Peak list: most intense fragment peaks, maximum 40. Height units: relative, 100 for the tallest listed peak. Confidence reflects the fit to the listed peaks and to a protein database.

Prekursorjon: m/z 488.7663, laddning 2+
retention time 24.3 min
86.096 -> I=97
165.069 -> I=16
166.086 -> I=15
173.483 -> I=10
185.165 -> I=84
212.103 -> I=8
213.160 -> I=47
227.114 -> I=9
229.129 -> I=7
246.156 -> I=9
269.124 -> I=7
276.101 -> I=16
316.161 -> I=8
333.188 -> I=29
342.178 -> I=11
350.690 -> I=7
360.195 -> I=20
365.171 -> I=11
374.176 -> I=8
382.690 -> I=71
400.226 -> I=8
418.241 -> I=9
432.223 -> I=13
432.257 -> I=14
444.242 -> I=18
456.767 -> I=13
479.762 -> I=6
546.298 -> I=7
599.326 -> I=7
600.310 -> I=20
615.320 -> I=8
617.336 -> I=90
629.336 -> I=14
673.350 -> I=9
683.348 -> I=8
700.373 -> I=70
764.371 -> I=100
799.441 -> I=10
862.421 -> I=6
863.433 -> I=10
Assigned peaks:
86.096 Imm-L/I
185.165 a(2)
213.160 b(2)
229.129 y(2)-NH3
246.156 y(2)
276.101 M[Oxidation]Q internal
316.161 y(3)-NH3
333.188 y(3)
350.690 y(7)-CH4SO^2
360.195 b(3)
374.176 y(7)-NH3^2
382.690 y(7)^2
400.226 y(8)-CH4SO^2
432.223 y(8)^2
432.257 y(4)
444.242 b(8)^2
456.767 p-CH4SO^2
479.762 p-H2O^2
599.326 y(6)-H2O
600.310 y(6)-NH3
617.336 y(6)
700.373 y(7)-CH4SO
764.371 y(7)
799.441 y(8)-CH4SO
863.433 y(8)
Call: LVM[Oxidation]QGVSRA
Reliability: 99%
Modifications: oxidation on M3
Chemical formula: C40H73N13O13S
Bond coverage: 7 of 8
From protein: Interferon gamma receptor 1 (IFNGR1, P15260)
Precursor neutral mass: 975.518 Da
Order not fixed by the main ion series: Q4-G5

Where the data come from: The analysed material came from Homo sapiens. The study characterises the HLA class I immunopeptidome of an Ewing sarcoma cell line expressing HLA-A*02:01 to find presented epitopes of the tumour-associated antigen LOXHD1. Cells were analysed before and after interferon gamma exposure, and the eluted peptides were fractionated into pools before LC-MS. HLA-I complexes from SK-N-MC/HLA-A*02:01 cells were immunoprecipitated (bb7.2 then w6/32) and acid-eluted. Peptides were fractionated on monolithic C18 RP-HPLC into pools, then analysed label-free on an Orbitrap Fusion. Conditions of this sample: run type: fraction series; strain: SK-N-MC expressing HLA-A*02:01; material: cells; health: Ewing sarcoma; treatment: interferon gamma; dose: 100 IU/mL; time: 24 h; extract: HLA class I peptides (bb7.2 immunoprecipitation); fraction: 3. No enzymatic digestion preceded the measurement of these peptides. Mass spectrometer: Orbitrap Fusion. Fragmentation method: HCD.